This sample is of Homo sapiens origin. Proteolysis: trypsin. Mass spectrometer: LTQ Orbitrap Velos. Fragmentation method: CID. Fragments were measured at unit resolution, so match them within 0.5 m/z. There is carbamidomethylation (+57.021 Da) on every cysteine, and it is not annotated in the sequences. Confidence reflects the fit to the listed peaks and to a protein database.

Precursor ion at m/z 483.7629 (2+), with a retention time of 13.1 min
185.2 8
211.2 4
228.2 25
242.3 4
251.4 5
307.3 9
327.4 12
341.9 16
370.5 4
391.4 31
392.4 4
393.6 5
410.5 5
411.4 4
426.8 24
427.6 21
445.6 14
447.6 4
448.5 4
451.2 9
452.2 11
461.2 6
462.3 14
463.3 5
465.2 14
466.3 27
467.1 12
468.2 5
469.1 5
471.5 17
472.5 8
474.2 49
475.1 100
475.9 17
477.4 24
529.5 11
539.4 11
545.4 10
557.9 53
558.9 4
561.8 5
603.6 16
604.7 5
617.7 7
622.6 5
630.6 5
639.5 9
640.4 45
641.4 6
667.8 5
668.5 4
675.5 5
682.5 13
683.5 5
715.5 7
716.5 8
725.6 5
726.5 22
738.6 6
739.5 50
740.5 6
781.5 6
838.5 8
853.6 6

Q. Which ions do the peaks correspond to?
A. 211.2 b2-NH3, 228.2 b2, 327.4 b3, 475.1 precursor-H2O^2, 539.4 y4, 640.4 y5, 641.4 y5+i, 668.5 b6-NH3, 739.5 y6, 740.5 y6+i, 853.6 y7

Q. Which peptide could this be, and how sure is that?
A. LNVTEQEK[Label:13C(6)] [very high, 98%]